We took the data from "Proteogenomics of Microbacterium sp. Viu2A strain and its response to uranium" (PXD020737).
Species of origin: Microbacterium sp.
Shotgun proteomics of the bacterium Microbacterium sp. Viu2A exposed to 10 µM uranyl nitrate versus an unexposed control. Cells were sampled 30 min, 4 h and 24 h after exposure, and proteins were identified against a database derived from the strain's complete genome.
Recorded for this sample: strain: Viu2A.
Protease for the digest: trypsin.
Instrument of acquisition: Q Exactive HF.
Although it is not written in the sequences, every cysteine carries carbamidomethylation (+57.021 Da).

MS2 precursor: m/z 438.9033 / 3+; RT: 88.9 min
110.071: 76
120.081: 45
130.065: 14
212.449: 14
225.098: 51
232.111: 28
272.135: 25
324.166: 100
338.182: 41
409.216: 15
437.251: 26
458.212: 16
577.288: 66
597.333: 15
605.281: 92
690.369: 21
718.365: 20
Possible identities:
* DRWFLVSHIAA (prob. 99%)
Chemical formula: C62H91N17O15; Bond coverage: 5 of 10; Protein: DNA starvation/stationary phase protection protein (NMQ05_09340, A0ACD4B1F5); Observed mass: 1313.688 Da; Stretches of unproven order: D1-R2, S7-A11
Fragment annotation: immonium H at 110.071 | immonium F at 120.081 | SH internal at 225.098 | b2 at 272.135 | VSH internal at 324.166 | SHI internal at 338.182 | b6^2 at 409.216 | LVSH internal at 437.251 | b3 at 458.212 | a4 at 577.288 | y6 at 597.333 | b4 at 605.281 | a5 at 690.369 | b5 at 718.365